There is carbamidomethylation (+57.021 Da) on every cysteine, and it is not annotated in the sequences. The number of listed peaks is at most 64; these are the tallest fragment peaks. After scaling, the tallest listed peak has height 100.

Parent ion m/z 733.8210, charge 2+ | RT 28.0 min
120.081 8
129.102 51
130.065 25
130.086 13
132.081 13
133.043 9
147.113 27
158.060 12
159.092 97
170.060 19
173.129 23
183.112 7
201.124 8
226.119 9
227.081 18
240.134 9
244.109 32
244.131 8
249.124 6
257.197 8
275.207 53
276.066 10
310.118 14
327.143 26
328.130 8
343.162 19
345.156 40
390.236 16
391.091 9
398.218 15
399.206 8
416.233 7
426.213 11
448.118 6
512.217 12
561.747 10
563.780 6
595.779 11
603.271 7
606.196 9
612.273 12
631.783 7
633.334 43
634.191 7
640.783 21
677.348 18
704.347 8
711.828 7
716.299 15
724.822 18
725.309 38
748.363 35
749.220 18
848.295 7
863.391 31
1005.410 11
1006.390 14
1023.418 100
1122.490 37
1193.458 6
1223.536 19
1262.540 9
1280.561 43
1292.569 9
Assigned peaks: 129.102 -> y1-H2O, 130.086 -> y1-NH3, 133.043 -> imm(C(cam)), 147.113 -> y1, 159.092 -> imm(W), 173.129 -> int. TV-CO, 183.112 -> int. TV-H2O, 201.124 -> int. TV, 244.109 -> b2, 244.131 -> int. DK, 257.197 -> y2-H2O, 275.207 -> y2, 276.066 -> int. CD, 327.143 -> b3-H2O, 345.156 -> b3, 390.236 -> y3, 391.091 -> int. CDD, 426.213 -> b4-H2O, 512.217 -> y8(2+), 561.747 -> y9(2+), 603.271 -> y10-H2O(2+), 612.273 -> y10(2+), 631.783 -> y11-H2O(2+), 633.334 -> y5, 640.783 -> y11(2+), 724.822 -> prec-H2O(2+), 725.309 -> prec-NH3(2+), 748.363 -> y6, 863.391 -> y7, 1005.410 -> y8-H2O, 1006.390 -> y8-NH3, 1023.418 -> y8, 1122.490 -> y9, 1223.536 -> y10, 1262.540 -> y11-H2O, 1280.561 -> y11
Best candidate: WGTVCDDGWDKK
Match probability: 99%
Modified residues: only the fixed ones
Monoisotopic mass: 1465.6296 Da
Error: -1.5 ppm
Matched intensity: 74%
Order taken from the database: G8-W9

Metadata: Conditions of this sample: run type: standard. Fragmentation used: HCD. The peptides are synthetic standards.